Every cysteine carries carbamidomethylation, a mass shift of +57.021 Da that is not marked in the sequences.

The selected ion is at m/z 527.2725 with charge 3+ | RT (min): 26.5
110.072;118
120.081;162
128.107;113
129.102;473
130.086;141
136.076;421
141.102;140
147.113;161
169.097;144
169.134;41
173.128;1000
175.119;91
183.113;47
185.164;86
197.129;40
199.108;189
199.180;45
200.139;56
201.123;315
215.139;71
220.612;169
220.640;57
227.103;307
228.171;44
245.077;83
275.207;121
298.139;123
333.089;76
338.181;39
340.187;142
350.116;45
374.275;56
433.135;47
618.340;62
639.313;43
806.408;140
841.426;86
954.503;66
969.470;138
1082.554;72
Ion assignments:
m/z 129.102: y1-H2O
m/z 130.086: y1-NH3
m/z 136.076: imm Y
m/z 141.102: internal-AP-CO
m/z 147.113: y1
m/z 169.097: internal-AP
m/z 173.128: a2
m/z 183.113: b2-H2O
m/z 199.108: internal-PE-CO
m/z 201.123: b2
m/z 227.103: internal-PE
m/z 228.171: internal-VK
m/z 245.077: internal-DE
m/z 275.207: y2
m/z 298.139: internal-APE
m/z 340.187: internal-PEL
m/z 374.275: y3
m/z 433.135: internal-GMDE
m/z 618.340: y5
m/z 806.408: y7
m/z 969.470: y8
m/z 1082.554: y9
Peptide call: SIAPELYGMDEVKK
ID confidence: high
Precursor mass error: -0.4 ppm
Intensity explained: 76%
Cleavages seen: 8 of 13
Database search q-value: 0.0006
Protein's organism: Plasmodium falciparum

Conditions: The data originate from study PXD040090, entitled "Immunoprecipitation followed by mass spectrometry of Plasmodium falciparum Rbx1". The specimen is from Plasmodium falciparum 3D7. Sample details: genotype: episomal PfRbx1-myc expression; treatment: Myc-Trap immunoprecipitation; extract: anti-Myc immunoprecipitate eluate. The sample was digested using trypsin. These are HCD spectra acquired on Q Exactive HF.